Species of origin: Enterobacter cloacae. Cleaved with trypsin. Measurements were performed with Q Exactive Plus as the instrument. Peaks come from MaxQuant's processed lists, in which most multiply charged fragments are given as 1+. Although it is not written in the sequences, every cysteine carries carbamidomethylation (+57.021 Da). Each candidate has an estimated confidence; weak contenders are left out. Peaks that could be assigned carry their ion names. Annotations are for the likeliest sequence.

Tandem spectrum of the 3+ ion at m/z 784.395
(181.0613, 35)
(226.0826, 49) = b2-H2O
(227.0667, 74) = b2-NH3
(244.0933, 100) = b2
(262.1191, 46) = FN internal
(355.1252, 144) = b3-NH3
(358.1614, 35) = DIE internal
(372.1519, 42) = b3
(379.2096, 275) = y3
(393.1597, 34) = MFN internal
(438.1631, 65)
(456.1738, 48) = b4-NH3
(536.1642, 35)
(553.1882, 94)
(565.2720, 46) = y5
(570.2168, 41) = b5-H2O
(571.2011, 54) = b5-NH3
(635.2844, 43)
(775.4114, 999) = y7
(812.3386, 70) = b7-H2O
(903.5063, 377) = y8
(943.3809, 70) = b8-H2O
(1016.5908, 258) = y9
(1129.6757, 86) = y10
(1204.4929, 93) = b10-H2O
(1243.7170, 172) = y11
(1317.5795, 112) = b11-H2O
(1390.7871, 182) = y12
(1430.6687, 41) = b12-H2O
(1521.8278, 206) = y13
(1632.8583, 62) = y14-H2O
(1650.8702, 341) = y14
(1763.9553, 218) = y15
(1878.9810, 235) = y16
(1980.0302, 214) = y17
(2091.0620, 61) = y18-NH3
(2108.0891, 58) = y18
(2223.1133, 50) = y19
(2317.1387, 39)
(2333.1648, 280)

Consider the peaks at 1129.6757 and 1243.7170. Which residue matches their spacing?
The peaks are 114.0413 apart, matching asparagine (N) with residue mass 114.0429.

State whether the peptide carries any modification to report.
No reportable modification.

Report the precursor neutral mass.
The expression (m/z − 1.00728) × 3 evaluates to 2350.163 Da.

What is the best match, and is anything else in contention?
QDQTDIEMFNLLKPIADGFR
Est. probability: 99%

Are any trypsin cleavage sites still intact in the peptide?
None present.